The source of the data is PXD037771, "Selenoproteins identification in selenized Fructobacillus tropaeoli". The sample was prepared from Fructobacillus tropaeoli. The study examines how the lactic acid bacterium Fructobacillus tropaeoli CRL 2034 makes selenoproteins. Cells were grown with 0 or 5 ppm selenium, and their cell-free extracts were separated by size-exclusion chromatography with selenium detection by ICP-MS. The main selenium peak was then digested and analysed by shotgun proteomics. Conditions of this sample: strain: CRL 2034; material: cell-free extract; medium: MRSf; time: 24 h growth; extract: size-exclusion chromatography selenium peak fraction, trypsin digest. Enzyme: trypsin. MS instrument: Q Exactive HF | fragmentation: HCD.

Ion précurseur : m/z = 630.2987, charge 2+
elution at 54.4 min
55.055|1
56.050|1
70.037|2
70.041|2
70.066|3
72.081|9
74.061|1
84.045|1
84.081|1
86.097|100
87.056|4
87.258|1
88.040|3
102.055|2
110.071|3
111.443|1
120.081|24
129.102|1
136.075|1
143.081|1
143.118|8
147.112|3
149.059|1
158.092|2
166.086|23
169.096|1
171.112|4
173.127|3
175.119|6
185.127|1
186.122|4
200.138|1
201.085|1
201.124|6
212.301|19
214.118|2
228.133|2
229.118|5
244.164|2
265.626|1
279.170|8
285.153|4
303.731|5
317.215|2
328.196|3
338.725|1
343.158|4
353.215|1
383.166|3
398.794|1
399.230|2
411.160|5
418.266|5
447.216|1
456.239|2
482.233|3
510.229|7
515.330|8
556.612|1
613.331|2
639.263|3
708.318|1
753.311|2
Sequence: ASDHVENLDLF 99%
PTMs: none; Molecular formula: C55H82N14O20; Monoisotopic mass: 1258.5830 Da; Precursor error: -0.1 ppm; Matched intensity: 65%; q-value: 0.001; Protein match: DNA topoisomerase 4 subunit B (parE, A0ABN9YJ28); Residues whose order the peaks leave open: A1-H4, L8-D9
Peak identities:
55.055|1 = none
56.050|1 = none
70.037|2 = none
70.041|2 = none
70.066|3 = none
72.081|9 = immonium V
74.061|1 = none
84.045|1 = immonium E-H2O
84.081|1 = none
86.097|100 = immonium L/I
87.056|4 = immonium N
87.258|1 = none
88.040|3 = immonium D
102.055|2 = immonium E
110.071|3 = immonium H
111.443|1 = none
120.081|24 = immonium F
129.102|1 = none
136.075|1 = none
143.081|1 = none
143.118|8 = none
147.112|3 = none
149.059|1 = none
158.092|2 = none
166.086|23 = y1
169.096|1 = none
171.112|4 = none
173.127|3 = none
175.119|6 = none
185.127|1 = none
186.122|4 = none
200.138|1 = internal NL-CO
201.085|1 = none
201.124|6 = internal VE-CO
212.301|19 = none
214.118|2 = none
228.133|2 = internal NL
229.118|5 = internal VE
244.164|2 = none
265.626|1 = none
279.170|8 = y2
285.153|4 = none
303.731|5 = none
317.215|2 = none
328.196|3 = none
338.725|1 = none
343.158|4 = internal VEN
353.215|1 = none
383.166|3 = a4
398.794|1 = none
399.230|2 = none
411.160|5 = b4
418.266|5 = none
447.216|1 = none
456.239|2 = none
482.233|3 = a5
510.229|7 = b5
515.330|8 = none
556.612|1 = none
613.331|2 = none
639.263|3 = b6
708.318|1 = none
753.311|2 = b7